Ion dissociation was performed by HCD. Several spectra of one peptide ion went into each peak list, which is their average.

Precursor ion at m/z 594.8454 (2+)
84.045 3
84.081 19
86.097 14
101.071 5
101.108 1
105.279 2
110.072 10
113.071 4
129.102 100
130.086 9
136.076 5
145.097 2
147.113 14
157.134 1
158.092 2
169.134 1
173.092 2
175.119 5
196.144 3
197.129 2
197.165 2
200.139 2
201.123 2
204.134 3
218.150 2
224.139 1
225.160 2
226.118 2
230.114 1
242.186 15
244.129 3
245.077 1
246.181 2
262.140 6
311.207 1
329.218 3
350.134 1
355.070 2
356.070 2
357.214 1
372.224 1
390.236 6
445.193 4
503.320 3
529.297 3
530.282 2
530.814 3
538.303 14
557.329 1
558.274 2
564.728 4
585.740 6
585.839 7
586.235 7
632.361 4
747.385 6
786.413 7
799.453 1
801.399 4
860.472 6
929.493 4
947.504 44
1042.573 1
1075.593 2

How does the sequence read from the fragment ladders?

The precursor m/z of 594.8454 at charge 2+ translates to a neutral mass of 1187.676 Da.

Here is the y series, read from the C-terminus and starting from water plus a proton (19.018):
y1 147.113: +128.095 = K
y2 262.140: +115.027 = D
y3 390.236: +128.096 = K
y4 503.320: +113.084 = L/I
y5 632.361: +129.041 = E
y6 747.385: +115.024 = D
y7 860.472: +113.087 = L/I
y8 947.504: +87.032 = S
y9 1075.593: +128.089 = K
Between the last y ion and the whole peptide (MH+): 113.09 = L/I

Start at 1.007 (a proton) and follow the b series from the N-terminus:
b2 242.186: +241.179 = perhaps K + L/I (order unknown)
b3 329.218: +87.032 = S
b5 557.329: +228.111 = perhaps D + L/I, or E + V, or M + P (order unknown)
b7 799.453: +242.124 = perhaps E + L/I, or K + N (order unknown)
b9 1042.573: +243.120 = perhaps D + K, or G + W, or R + S (order unknown)
Remaining mass between the last b ion and MH+ - H2O: 128.10 = K

Peptide matched to the spectrum: LKSLDEIKDK, computed mass 1187.676 Da. The steps do not tell L from I, so the letters chosen there are not shown by the ladders.

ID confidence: 99%
Peak labels:
84.045: immonium E-H2O
84.081: immonium K-NH3
86.097: immonium L/I
101.108: immonium K
129.102: y1-H2O
130.086: y1-NH3
147.113: y1
201.123: internal SL
225.160: b2-NH3
242.186: b2
244.129: y2-H2O
245.077: internal DE
262.140: y2
311.207: b3-H2O
329.218: b3
357.214: internal IKD
372.224: y3-H2O
390.236: y3
445.193: internal SLDE
503.320: y4
529.297: y9-H2O(2+)
538.303: y9(2+)
557.329: b5
585.839: precursor-H2O(2+)
632.361: y5
747.385: y6
799.453: b7
860.472: y7
929.493: y8-H2O
947.504: y8
1042.573: b9
1075.593: y9